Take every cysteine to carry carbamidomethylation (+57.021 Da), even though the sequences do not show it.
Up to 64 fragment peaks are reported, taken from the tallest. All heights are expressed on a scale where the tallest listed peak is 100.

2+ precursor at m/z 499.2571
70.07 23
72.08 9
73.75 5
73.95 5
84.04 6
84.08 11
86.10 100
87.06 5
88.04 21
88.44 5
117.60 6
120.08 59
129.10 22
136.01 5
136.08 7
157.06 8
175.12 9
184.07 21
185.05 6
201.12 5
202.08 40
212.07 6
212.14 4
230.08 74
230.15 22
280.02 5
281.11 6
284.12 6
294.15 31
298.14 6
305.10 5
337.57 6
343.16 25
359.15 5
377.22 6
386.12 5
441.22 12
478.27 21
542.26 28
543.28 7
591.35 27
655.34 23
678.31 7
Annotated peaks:
m/z 86.10: imm. L/I
m/z 230.08: b2
m/z 120.08: imm. F
m/z 202.08: a2
m/z 294.15: y2
m/z 542.26: y4
m/z 591.35: y5-CH4SO
m/z 343.16: b3
m/z 655.34: y5
m/z 230.15: y2-CH4SO
m/z 129.10: y1-H2O
m/z 88.04: imm. D
m/z 478.27: y4-CH4SO
m/z 441.22: y3
m/z 84.08: imm. K-NH3
m/z 377.22: y3-CH4SO
m/z 212.07: b2-H2O
m/z 87.06: a1
Rank 1: NDIITFM(+15.99)K - high, 99%
Elemental formula: C44H72N10O14S | Calculated mass: 996.4950 Da | Explained intensity: 75% | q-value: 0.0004 | Species: Sordaria macrospora | Neutral mass: 996.500 Da

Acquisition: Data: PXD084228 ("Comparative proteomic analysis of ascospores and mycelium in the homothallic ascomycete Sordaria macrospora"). Taxon: Sordaria macrospora. Sample conditions: genotype: wild type; medium: SWG medium. Enzyme used for proteolysis: trypsin. The spectra come from Q Exactive HF, and fragmentation was by HCD.